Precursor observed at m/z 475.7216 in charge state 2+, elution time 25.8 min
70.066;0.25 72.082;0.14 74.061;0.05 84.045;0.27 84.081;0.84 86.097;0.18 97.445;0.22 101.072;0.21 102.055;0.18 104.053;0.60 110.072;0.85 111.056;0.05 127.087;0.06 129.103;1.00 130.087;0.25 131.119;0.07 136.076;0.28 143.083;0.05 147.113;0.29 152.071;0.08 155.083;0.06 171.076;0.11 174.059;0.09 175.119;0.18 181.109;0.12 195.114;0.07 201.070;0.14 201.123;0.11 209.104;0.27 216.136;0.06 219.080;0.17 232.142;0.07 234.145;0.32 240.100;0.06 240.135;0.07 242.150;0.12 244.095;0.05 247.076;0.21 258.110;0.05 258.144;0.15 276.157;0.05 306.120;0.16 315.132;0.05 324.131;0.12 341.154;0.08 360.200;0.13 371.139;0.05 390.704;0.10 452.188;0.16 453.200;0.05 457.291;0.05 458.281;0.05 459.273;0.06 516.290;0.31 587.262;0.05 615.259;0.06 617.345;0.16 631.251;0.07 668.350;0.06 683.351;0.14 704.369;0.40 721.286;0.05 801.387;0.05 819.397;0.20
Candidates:
1. MDSTGVQGR, firm, 99%
Modifications: none
Chemical formula: C36H63N13O15S
Mass error: -0.1 ppm
Explained intensity: 31%
Cleavages seen: 8 of 8
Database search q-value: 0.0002
Neutral mass: 949.429 Da
Fragment assignments: 175.119: y1 | 232.142: y2 | 360.200: y3 | 459.273: y4 | 516.290: y5 | 617.345: y6 | 704.369: y7 | 819.397: y8 | 247.076: b2 | 801.387: y8-H2O | 219.080: a2 | 240.135: TGV-H2O internal | 258.144: TGV internal | 72.082: V immonium | 74.061: T immonium | 84.045: Q-NH3 immonium | 101.072: Q immonium | 104.053: M immonium

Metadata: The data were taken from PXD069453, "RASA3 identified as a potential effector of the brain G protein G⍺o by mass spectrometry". The sample was obtained from Mus musculus. Recorded for this sample: material: whole brain lysate immunoprecipitate; treatment: anti-Gαo IP, GTPγS; dose: 100 µM nucleotide; extract: gel plug in-gel tryptic digest. The enzyme used for digestion was trypsin. The peptide ions were fragmented by HCD; the mass spectrometer was Q Exactive Plus.